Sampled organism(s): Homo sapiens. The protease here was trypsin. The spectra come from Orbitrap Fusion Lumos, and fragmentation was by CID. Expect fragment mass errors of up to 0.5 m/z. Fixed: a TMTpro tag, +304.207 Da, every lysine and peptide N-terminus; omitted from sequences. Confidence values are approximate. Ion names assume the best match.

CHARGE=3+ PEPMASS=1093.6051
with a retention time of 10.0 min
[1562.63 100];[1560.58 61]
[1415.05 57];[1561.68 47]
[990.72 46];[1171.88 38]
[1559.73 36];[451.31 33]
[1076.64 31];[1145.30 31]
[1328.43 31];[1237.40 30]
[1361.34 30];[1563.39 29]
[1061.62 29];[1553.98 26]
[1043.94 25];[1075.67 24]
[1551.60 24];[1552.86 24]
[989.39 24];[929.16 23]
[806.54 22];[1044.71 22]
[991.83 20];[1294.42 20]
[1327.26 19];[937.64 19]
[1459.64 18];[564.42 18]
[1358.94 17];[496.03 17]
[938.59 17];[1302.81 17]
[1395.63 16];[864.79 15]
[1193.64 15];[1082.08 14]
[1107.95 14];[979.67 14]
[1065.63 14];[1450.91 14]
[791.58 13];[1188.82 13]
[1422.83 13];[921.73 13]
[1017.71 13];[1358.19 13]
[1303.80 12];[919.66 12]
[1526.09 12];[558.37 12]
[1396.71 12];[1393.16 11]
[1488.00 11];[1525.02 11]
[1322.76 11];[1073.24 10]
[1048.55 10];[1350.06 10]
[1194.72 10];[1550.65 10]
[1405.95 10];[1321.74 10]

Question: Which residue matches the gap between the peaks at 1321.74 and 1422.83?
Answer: Difference 101.09, in line with threonine (T) (residue mass 101.05).

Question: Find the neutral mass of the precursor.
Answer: First m/z − 1.00728, then × 3: 3277.793 Da.

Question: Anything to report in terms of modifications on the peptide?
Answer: No, none to report.

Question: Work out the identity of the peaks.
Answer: 451.31 y1+, 496.03 b4++, 558.37 b3+, 564.42 y2+, 806.54 y4+, 919.66 y5-H2O+, 929.16 b15++, 937.64 y5+, 979.67 b16++, 989.39 y16++, 990.72 b4+, 991.83 b4+ isotope, 1017.71 y17++, 1043.94 b17++, 1048.55 y6-NH3+, 1065.63 y6+, 1107.95 b18++, 1145.30 y20++, 1171.88 b19++, 1188.82 b6+, 1193.64 y7+, 1194.72 y7+ isotope, 1237.40 b20++, 1294.42 b21++, 1302.81 b8+, 1303.80 b8+ isotope, 1321.74 y8+, 1358.19 b22++, 1361.34 y21++, 1415.05 b23++, 1422.83 y9+, 1459.64 y23++, 1550.65 y10+

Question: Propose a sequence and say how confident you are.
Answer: {"GPVKPTGGPGGGGTQTQQQMNQLK": "99%"}

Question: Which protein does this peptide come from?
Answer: Probable ATP-dependent RNA helicase DDX6 (DDX6, P26196), residues 23 to 46.

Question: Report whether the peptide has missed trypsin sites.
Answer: No site was missed.

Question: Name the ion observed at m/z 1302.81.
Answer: The annotation at m/z 1302.81 is b8+, which stands for the first 8 residues (GPVKPTGG), charge 1+.